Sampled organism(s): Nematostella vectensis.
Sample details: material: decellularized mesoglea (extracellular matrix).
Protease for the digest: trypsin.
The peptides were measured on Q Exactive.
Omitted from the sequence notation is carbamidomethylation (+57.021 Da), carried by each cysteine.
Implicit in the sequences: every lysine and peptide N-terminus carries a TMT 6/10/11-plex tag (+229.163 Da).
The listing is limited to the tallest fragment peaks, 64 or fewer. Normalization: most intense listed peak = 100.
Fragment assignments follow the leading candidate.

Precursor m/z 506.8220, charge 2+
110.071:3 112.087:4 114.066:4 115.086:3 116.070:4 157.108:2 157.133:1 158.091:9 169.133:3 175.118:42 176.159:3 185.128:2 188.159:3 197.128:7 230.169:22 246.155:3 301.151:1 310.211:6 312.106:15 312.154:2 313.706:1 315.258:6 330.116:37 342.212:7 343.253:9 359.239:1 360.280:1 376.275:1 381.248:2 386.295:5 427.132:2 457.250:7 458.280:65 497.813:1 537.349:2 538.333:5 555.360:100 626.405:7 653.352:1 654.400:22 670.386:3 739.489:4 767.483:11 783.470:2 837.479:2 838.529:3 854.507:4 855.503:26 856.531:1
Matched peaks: y1 (175.118), y2 (246.155), y3 (359.239), y5 (555.360), y6 (670.386), b1 (343.253), b2 (458.280), b4 (654.400), b5 (767.483), b6 (838.529), y1-H2O (157.108), y1-NH3 (158.091), y3-NH3 (342.212), y5-NH3 (538.333), a1 (315.258), a4 (626.405), a5 (739.489), prec-H2O^2 (497.813), LA-CO internal (157.133), PV-CO internal (169.133), LA internal (185.128), PV internal (197.128), PVL internal (310.211), DPV internal (312.154), PVLA internal (381.248), imm(R-NH3) (112.087), cleaved tag (230.169)
Suggested sequence: LDPVLAR [0.95]
Elemental formula: C43[13C]4H82N11[15N]O12 | Calculated mass: 1011.6280 Da | Bond coverage: 5 of 6 | Protein's organism: Nematostella vectensis | Measured neutral mass: 1011.629 Da